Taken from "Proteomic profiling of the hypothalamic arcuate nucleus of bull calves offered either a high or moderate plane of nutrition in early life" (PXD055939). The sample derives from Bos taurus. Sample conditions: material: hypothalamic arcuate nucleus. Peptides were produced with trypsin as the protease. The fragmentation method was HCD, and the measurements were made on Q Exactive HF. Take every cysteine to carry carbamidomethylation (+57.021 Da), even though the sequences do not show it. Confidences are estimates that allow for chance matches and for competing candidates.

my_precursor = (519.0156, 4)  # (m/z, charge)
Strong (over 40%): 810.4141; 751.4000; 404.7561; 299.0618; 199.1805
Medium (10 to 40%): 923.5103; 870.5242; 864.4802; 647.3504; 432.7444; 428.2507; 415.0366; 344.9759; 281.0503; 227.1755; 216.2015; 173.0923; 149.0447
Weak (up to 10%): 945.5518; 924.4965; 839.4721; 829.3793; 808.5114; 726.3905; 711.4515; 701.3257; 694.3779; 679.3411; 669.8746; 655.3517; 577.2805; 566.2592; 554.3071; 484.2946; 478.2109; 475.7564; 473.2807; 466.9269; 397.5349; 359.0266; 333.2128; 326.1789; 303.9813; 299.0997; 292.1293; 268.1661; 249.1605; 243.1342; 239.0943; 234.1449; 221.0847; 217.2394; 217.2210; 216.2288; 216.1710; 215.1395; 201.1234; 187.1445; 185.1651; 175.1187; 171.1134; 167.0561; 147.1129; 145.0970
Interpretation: ISRDDNQYLELATLEHR (90%)
PTMs: none
Explained intensity: 6%
Backbone bonds with an ion: 8 of 16
Order not fixed by the main ion series: I1-S2, R3-N6, Y8-E10, L14-H16
Interpreted peaks: 175.12 -> y1 | 554.31 -> y4 | 655.35 -> y5 | 726.39 -> y6 | 839.47 -> y7 | 201.12 -> b2 | 701.33 -> b6 | 829.38 -> b7 | 475.76 -> y8-H2O^2